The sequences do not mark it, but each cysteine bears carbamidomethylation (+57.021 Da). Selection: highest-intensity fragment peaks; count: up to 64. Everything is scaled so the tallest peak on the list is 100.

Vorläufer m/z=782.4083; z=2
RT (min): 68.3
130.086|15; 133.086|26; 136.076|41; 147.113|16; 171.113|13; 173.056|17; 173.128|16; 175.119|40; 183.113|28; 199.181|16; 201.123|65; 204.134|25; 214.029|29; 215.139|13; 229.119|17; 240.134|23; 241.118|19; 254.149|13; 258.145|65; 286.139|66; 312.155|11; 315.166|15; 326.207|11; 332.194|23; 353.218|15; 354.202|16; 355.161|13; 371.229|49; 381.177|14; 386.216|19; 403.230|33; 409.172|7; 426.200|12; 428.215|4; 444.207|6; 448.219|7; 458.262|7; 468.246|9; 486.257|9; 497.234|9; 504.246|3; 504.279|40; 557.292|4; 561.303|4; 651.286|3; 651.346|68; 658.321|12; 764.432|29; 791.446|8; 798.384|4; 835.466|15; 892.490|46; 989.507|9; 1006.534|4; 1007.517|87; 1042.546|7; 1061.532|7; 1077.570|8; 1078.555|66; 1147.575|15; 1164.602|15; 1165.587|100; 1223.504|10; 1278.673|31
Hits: {"GDLLSAN(deam)GAIFTAQGK": "99%"}
Mass error: +5.1 ppm | Cleavages seen: 14 of 15 | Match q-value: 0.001
Matched peaks:
130.086|15 <y1-NH3>; 133.086|26 <unknown>; 136.076|41 <unknown>; 147.113|16 <y1>; 171.113|13 <unknown>; 173.056|17 <b2>; 173.128|16 <int LS-CO>; 175.119|40 <unknown>; 183.113|28 <int LS-H2O>; 199.181|16 <unknown>; 201.123|65 <int LS>; 204.134|25 <y2>; 214.029|29 <unknown>; 215.139|13 <unknown>; 229.119|17 <int DL>; 240.134|23 <unknown>; 241.118|19 <unknown>; 254.149|13 <unknown>; 258.145|65 <a3>; 286.139|66 <b3>; 312.155|11 <unknown>; 315.166|15 <y3-NH3>; 326.207|11 <unknown>; 332.194|23 <y3>; 353.218|15 <unknown>; 354.202|16 <unknown>; 355.161|13 <unknown>; 371.229|49 <unknown>; 381.177|14 <unknown>; 386.216|19 <unknown>; 403.230|33 <y4>; 409.172|7 <unknown>; 426.200|12 <unknown>; 428.215|4 <unknown>; 444.207|6 <unknown>; 448.219|7 <int FTAQ>; 458.262|7 <a5>; 468.246|9 <b5-H2O>; 486.257|9 <b5>; 497.234|9 <unknown>; 504.246|3 <unknown>; 504.279|40 <y5>; 557.292|4 <b6>; 561.303|4 <unknown>; 651.286|3 <unknown>; 651.346|68 <y6>; 658.321|12 <unknown>; 764.432|29 <y7>; 791.446|8 <unknown>; 798.384|4 <unknown>; 835.466|15 <y8>; 892.490|46 <y9>; 989.507|9 <y10-H2O>; 1006.534|4 <unknown>; 1007.517|87 <y10>; 1042.546|7 <unknown>; 1061.532|7 <y11-NH3>; 1077.570|8 <unknown>; 1078.555|66 <y11>; 1147.575|15 <y12-H2O>; 1164.602|15 <unknown>; 1165.587|100 <y12>; 1223.504|10 <unknown>; 1278.673|31 <y13>

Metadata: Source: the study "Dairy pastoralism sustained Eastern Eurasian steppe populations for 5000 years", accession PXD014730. Protein digestion was performed with trypsin. The peptides were measured on Q Exactive.